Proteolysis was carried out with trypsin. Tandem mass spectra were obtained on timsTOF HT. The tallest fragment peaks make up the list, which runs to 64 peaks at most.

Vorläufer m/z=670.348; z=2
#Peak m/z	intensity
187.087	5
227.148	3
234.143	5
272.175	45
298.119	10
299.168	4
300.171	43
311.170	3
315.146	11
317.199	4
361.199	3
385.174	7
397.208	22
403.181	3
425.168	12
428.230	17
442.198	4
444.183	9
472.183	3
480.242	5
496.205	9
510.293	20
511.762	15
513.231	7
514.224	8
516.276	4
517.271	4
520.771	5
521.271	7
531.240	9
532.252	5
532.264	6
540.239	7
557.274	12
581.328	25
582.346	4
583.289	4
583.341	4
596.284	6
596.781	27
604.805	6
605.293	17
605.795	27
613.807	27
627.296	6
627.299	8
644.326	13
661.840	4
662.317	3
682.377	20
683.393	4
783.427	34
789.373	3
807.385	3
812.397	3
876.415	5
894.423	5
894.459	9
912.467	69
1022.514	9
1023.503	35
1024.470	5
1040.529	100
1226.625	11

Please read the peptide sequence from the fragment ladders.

The 2+ precursor ion, m/z 670.348, has neutral mass 1338.681 Da.

y ladder from the C-terminus, baseline water + proton = 19.018:
y2 234.143: +215.125 = a gap that fits K + S (order open)
y3 397.208: +163.065 = Y
y4 510.293: +113.085 = L/I
y5 581.328: +71.035 = A
y6 682.377: +101.049 = T
y7 783.427: +101.050 = T
y8 912.467: +129.040 = E
y9 1040.529: +128.062 = Q
Delta mass, final y ion to intact peptide (MH+): 299.16 = a gap that fits L/I + W (order open)

b ions read from the N-terminal end; the starting point is a proton (1.007):
b2 300.171: +299.164 = a gap that fits L/I + W (order open)
b3 428.230: +128.059 = Q
b4 557.274: +129.044 = E

These singly charged ions give only part of the sequence: <gap 299.164>QETTALY<gap 215.125>. L stands for leucine or isoleucine, which have the same mass.

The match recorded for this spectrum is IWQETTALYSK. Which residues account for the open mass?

Gap 299.164 -> IW (299.163)
Gap 215.125 -> SK (215.127)
Peptide mass: 1338.682 Da (calculated).

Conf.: near certain, 99%
Peak labels:
234.143  y2
272.175  a2
300.171  b2
315.146  internal WQ
397.208  y3
403.181  internal ETTA
428.230  b3
510.293  y4
511.762  y9-H2O++
520.771  y9++
557.274  b4
581.328  y5
604.805  y10-H2O++
605.293  y10-NH3++
613.807  y10++
661.840  precursor-NH3++
682.377  y6
783.427  y7
812.397  b7-H2O
894.459  y8-H2O
912.467  y8
1022.514  y9-H2O
1023.503  y9-NH3
1040.529  y9